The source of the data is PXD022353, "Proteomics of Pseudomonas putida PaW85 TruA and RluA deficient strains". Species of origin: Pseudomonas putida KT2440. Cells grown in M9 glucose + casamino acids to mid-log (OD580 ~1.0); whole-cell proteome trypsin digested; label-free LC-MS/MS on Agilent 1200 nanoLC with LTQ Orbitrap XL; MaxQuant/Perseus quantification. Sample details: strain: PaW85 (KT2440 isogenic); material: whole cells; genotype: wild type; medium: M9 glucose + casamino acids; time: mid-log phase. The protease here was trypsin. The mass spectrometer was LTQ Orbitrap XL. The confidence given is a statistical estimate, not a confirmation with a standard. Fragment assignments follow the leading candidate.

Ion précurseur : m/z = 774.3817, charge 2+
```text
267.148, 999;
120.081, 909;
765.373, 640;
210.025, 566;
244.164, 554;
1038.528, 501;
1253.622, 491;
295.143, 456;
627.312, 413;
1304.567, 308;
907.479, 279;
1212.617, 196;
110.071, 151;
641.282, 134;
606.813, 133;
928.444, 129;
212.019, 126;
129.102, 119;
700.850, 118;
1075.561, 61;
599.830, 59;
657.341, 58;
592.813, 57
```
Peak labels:
y6 641.28
y10 1038.53
y12 +SQ 1253.62
y12²⁺ 627.31
b2 +FF 295.14
b8 907.48
b10 +PA 1075.56
b11 +H 1212.62
b11²⁺ 606.81
b12²⁺ +T 657.34
b13²⁺ +S 700.85
a2 267.15
p-H2O²⁺ 765.37
Imm-H 110.07
Imm-F 120.08
First choice: FFSQGALRPAHTSE
Estimated probability: 99%
Mods: none | Formula: C69H102N20O21 | Monoisotopic mass: 1546.7528 Da | Cleavages seen: 7 of 13 | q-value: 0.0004 | From protein: Carbon-nitrogen hydrolase family protein (PP_0939, Q88PB1) | Position in protein: 270-283 | Taxon: Pseudomonas putida | Measured neutral mass: 1546.749 Da